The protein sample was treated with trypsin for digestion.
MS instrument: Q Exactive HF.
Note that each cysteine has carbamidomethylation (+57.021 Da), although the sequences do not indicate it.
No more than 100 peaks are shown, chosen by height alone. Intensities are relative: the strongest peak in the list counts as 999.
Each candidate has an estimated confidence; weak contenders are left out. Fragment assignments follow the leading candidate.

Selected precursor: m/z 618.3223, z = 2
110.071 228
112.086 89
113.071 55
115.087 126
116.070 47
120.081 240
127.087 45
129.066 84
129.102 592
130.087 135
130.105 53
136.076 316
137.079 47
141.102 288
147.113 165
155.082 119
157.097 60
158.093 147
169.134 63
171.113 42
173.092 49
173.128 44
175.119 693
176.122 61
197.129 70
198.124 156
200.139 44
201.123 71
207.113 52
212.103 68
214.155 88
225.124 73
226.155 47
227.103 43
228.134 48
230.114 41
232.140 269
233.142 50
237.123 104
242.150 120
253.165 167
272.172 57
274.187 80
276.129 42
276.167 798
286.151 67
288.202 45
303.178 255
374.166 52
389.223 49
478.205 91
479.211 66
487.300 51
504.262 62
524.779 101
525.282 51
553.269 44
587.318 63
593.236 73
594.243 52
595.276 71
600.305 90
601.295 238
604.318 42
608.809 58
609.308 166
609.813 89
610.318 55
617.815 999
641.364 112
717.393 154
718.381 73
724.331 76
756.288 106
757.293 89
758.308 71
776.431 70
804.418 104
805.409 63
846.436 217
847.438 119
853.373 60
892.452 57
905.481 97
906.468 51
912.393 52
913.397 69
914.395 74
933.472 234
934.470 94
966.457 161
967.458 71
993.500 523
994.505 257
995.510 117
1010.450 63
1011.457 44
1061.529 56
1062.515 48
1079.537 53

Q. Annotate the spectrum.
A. 175.119: y1 +R, 303.178: y2 +Q, 724.331: y5 +EYE, 853.373: y6 +E, 966.457: y7 +L, 641.364: b5, 804.418: b6 +Y, 933.472: b7 +E, 1061.529: b8 +Q, 158.093: y1-NH3, 286.151: y2-NH3, 553.269: y8-NH3^2+, 253.165: b2-NH3, 776.431: a6, 905.481: a7, 112.086: immonium R-NH3, 136.076: immonium Y, 137.079: immonium Y isotope, 176.122: y1 isotope, 934.470: b7 isotope, 967.458: y7 isotope

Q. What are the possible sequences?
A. LRLEEYEQR (99%)

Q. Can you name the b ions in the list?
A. b5, b6, b7 and b8.

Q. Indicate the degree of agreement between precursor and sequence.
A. By calculation the m/z is 618.3226, which means an error of -0.4 ppm.

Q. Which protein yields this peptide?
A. Microtubule-actin cross-linking factor 1, isoforms 1/2/3/4/5 (MACF1, Q9UPN3), residues 1058 to 1066.

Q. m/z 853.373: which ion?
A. The peak at m/z 853.373 comes from y6, that is, the last 6 residues (EEYEQR), charge 1+.